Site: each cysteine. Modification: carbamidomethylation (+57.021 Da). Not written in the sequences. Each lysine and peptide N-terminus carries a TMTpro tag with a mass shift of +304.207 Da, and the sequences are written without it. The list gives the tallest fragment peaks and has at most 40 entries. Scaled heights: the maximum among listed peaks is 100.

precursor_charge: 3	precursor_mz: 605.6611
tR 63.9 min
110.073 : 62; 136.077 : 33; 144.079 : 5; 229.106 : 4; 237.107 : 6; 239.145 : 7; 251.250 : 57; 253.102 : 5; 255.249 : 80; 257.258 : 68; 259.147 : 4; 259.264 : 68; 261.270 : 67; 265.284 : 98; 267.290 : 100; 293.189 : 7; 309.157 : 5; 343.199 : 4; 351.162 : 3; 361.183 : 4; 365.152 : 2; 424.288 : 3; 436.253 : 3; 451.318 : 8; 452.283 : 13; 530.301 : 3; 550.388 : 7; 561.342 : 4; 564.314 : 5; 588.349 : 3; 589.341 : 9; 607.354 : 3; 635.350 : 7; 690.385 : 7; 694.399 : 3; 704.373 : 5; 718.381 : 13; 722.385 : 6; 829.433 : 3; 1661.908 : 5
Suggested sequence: MQASYQDHVK, high, 99%
Calculated monoisotopic mass: 1813.9642 Da
Mass error: -1.5 ppm
Matched intensity: 17%
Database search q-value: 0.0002
Stretches of unproven order: Y5-H8
Labelled peaks: y1 451.318, y2 550.388, b1 436.253, b2 564.314, b3 635.350, b4 722.385, b4-H2O 704.373, a3 607.354, immonium H 110.073, immonium Y 136.077

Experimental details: Sample: Cricetulus griseus. The sample: run type: fraction series; strain: CHO-K1 GS; material: cells; extract: tryptic peptides, high pH reversed-phase fraction; fraction: fraction 2. The protease used was trypsin. Data acquired on timsTOF Pro.